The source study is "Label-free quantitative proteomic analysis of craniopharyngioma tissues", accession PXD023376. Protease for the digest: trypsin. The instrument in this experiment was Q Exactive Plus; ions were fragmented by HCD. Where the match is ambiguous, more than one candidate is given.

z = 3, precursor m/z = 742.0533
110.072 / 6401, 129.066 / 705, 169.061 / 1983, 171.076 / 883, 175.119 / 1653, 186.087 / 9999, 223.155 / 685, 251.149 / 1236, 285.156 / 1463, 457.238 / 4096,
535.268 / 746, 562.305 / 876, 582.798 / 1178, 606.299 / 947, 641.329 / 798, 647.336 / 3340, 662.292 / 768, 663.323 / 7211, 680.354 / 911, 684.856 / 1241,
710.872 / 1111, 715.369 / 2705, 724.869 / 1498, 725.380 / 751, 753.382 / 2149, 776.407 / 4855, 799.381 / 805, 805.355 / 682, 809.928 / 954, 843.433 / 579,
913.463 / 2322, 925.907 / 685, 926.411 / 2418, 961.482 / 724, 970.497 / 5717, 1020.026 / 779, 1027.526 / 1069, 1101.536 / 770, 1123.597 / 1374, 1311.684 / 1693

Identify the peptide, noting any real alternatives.
GQVPSHLHGSTPIHLGATAGMR
Estimated probability: 99%

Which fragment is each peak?
m/z 110.072: Imm-H
m/z 129.066: internal-GA
m/z 169.061: b2-NH3
m/z 175.119: y1
m/z 186.087: b2
m/z 223.155: internal-HL-CO
m/z 251.149: internal-HL
m/z 285.156: b3
m/z 457.238: b9++
m/z 535.268: y5
m/z 562.305: y11++
m/z 606.299: b6
m/z 647.336: b13-H2O++
m/z 663.323: y7
m/z 680.354: y20+++
m/z 684.856: y14++
m/z 724.869: b14++
m/z 753.382: y15++
m/z 776.407: y8
m/z 809.928: b16++
m/z 913.463: b9
m/z 970.497: y19++
m/z 1020.026: y20++
m/z 1101.536: b11
m/z 1123.597: y11
m/z 1311.684: b13